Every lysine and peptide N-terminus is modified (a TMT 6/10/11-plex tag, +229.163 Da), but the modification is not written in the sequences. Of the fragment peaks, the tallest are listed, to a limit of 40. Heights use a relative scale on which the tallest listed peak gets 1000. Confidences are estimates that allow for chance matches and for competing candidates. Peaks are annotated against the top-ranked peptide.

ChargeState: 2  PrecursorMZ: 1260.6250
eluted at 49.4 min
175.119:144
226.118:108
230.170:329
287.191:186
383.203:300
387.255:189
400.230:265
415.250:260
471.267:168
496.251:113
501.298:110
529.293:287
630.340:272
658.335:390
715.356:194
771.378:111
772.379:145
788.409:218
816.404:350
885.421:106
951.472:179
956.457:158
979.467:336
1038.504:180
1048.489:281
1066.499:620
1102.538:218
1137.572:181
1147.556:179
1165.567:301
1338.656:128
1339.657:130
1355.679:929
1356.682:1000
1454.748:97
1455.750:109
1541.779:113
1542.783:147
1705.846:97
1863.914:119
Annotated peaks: y1 +R at 175.119; y3 +PQ at 400.230; y4 +A at 471.267; y10 at 1102.538; y13 +PGV at 1355.679; y14 +V at 1454.748; y15 +S at 1541.779; b1 +G at 287.191; b2 +Q at 415.250; b3 +N at 529.293; b4 +E at 658.335; b5 +G at 715.356; b6 +T at 816.404; b7 +Y at 979.467; b8 +S at 1066.499; b9 +V at 1165.567; y3-NH3 at 383.203; y13-NH3 at 1338.656; b8-H2O at 1048.489; b9-H2O at 1147.556; a2 at 387.255; a3 at 501.298; a4 at 630.340; a6 at 788.409; a7 at 951.472; a8 at 1038.504; a9 at 1137.572; int. PQ at 226.118; int. PGVGGQ at 496.251; intact tag at 230.170; y13-NH3 13C at 1339.657; y13 13C at 1356.682; y14 13C at 1455.750; y15 13C at 1542.783
Candidates:
#1 GQNEGTYSVPGVGGQFQNAPQR (prob. 0.99)
Mods: only the fixed ones
Precursor error: -0.1 ppm
Backbone bonds with an ion: 13 of 21
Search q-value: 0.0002
Protein: Baramicin A1 (BaraA1, C0HLZ9)
Location: 45-66
Organism: Drosophila melanogaster
Precursor neutral mass: 2519.235 Da

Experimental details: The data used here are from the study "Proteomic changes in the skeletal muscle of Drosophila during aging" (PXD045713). Sampled organism(s): Drosophila melanogaster. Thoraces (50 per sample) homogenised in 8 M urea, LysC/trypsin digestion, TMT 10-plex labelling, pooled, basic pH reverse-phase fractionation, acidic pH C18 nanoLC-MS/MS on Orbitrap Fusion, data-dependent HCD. The sample: run type: fraction series; strain: w1118; material: thorax (skeletal muscle), male; mixed conditions: age 1 week and 8 weeks; fraction: 11. Protease for the digest: trypsin. Acquisition details: instrument Orbitrap Fusion, fragmentation HCD.